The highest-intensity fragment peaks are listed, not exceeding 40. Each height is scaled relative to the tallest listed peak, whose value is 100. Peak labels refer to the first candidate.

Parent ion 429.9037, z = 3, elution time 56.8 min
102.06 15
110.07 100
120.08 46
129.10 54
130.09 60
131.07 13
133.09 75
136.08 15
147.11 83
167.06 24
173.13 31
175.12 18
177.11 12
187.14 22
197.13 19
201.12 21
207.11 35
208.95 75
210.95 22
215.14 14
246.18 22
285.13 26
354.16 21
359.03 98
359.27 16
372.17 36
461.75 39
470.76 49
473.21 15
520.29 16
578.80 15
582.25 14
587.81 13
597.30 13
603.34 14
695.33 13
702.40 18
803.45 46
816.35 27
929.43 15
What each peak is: 147.11 -> y1 +K, 246.18 -> y2 +V, 359.27 -> y3 +L, 603.34 -> y5 +ED, 702.40 -> y6 +V, 803.45 -> y7 +T, 470.76 -> y8 2+ +H, 587.81 -> y10 2+ +SF, 201.12 -> b2 +LS, 929.43 -> b8, 129.10 -> y1-H2O, 130.09 -> y1-NH3, 461.75 -> y8-H2O 2+, 578.80 -> y10-H2O 2+, 173.13 -> a2, 285.13 -> int(FH), 354.16 -> int(SFH-H2O), 372.17 -> int(SFH), 473.21 -> int(SFHT), 102.06 -> immonium E, 110.07 -> immonium H, 120.08 -> immonium F
Ranking: {"LSFHTVEDLVK": "99%"}
Modifications: none | Elemental formula: C59H94N14O18 | Calculated monoisotopic mass: 1286.6871 Da | Precursor error: +1.7 ppm | Intensity explained: 59% | Protein match: DNA polymerase epsilon catalytic subunit A (POLE, Q07864) | Residues: 155-165 | Residues whose order the peaks leave open: E7-D8

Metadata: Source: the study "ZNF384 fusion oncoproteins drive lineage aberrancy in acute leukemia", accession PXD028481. Sample organism: Homo sapiens. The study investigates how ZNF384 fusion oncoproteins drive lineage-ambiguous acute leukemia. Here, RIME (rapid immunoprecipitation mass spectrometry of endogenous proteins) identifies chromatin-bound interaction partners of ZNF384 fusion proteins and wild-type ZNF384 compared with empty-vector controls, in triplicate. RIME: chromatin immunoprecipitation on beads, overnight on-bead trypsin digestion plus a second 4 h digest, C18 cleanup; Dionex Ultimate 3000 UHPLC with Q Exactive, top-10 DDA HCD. Peptides were generated by digestion with trypsin. Spectra from Q Exactive, fragmentation method HCD.